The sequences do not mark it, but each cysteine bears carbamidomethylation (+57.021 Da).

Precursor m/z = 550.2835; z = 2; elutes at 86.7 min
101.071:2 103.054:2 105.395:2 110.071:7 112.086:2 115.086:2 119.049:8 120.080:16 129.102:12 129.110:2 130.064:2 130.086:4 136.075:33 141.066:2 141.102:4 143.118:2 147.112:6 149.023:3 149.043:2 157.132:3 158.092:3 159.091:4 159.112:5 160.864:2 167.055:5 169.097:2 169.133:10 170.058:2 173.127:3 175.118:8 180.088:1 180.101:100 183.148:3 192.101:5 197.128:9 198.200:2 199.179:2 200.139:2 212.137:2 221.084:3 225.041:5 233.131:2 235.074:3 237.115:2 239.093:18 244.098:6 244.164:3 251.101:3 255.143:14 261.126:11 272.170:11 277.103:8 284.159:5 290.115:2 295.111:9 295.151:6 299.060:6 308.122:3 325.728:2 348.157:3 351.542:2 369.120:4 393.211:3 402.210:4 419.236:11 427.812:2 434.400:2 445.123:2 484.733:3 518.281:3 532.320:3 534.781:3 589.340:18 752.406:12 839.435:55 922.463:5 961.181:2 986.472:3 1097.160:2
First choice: LM(ox)SYGLFPR
P(correct): 99%
Modified residues: oxidation on M2
Elemental formula: C51H78N12O13S
Explained intensity: 42%
Backbone bonds with an ion: 8 of 8
Source protein: Dihydroorotate dehydrogenase (quinone), mitochondrial (DASC09_035950, A0AAV5QNY5)
Position in protein: 97-105
Fragment annotation: y7 = 839.435; imm(Y) = 136.075; y5 = 589.340; imm(F) = 120.080; y2-NH3 = 255.143; y6 = 752.406; y2 = 272.170; b2 = 261.126; y3 = 419.236; b2-CH4SO = 197.128; y1 = 175.118; b3-CH4SO = 284.159; y3-NH3 = 402.210; internal SYG = 308.122; y8-H2O++ = 484.733; b3 = 348.157; y1-NH3 = 158.092; prec-CH4SO++ = 518.281; y8 = 986.472; y4 = 532.320; imm(R-NH3) = 112.086; a2 = 233.131

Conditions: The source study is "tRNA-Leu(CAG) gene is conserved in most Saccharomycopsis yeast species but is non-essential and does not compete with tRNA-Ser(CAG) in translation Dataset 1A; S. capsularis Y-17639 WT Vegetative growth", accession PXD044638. Sampled organism(s): Saccharomycopsis capsularis. Experimental condition: strain: NRRL Y-17639; genotype: wild type; material: cells; medium: YPD agar; time: vegetative growth, 3 days. Protease: trypsin. Instrument: Q Exactive; fragmentation: HCD.